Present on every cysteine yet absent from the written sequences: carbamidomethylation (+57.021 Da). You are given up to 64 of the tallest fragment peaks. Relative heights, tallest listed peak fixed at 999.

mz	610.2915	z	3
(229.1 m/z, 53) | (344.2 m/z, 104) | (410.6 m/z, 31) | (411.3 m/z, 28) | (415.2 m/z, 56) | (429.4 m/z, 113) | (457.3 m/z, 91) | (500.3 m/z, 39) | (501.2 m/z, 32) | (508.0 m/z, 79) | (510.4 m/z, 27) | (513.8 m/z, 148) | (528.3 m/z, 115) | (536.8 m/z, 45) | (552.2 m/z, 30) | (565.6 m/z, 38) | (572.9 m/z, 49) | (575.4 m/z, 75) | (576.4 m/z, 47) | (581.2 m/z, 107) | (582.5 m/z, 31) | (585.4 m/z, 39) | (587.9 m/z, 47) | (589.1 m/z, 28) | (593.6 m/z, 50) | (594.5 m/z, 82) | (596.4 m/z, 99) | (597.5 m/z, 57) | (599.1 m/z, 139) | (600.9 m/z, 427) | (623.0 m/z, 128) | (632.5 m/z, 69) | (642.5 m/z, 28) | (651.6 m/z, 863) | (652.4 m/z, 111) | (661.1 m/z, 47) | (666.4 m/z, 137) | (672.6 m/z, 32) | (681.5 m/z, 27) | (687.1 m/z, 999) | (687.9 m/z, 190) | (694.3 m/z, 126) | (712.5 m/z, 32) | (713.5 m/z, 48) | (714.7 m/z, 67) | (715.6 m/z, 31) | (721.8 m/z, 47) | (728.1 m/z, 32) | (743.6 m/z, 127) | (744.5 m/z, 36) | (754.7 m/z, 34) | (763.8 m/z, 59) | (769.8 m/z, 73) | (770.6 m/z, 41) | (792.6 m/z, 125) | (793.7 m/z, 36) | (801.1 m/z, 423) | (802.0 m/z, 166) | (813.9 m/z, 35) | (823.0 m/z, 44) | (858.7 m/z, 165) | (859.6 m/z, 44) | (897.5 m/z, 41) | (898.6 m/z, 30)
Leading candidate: LDDIAGGGPSHLDYGWR (confidence 99%)
Mass error: -0.7 ppm
Matched intensity: 48%
Backbone bonds with an ion: 8 of 16
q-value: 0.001
Protein: Cytochrome c oxidase subunit IX (Tb10.6k15.2180, Q38AD2)
Location: 72-88
Measured neutral mass: 1827.853 Da
Order not shown by the fragments: G8-D13, Y14-R17
Fragment annotation: [(581.2, "y4"), (594.5, "y10^2+"), (623.0, "y11^2+"), (651.6, "y12^2+"), (687.1, "y13^2+"), (743.6, "y14^2+"), (801.1, "y15^2+"), (858.7, "y16^2+"), (229.1, "b2"), (344.2, "b3"), (457.3, "b4"), (528.3, "b5"), (585.4, "b6")]

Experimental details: Species: Trypanosoma brucei brucei TREU927. Sample details: strain: TREU927; material: affinity-purified mitoribosomal small subunit assembly intermediate. Peptides were produced with trypsin as the protease. Instrument for these spectra: LTQ Orbitrap Elite. Fragments were measured at unit resolution, so match them within 0.5 m/z.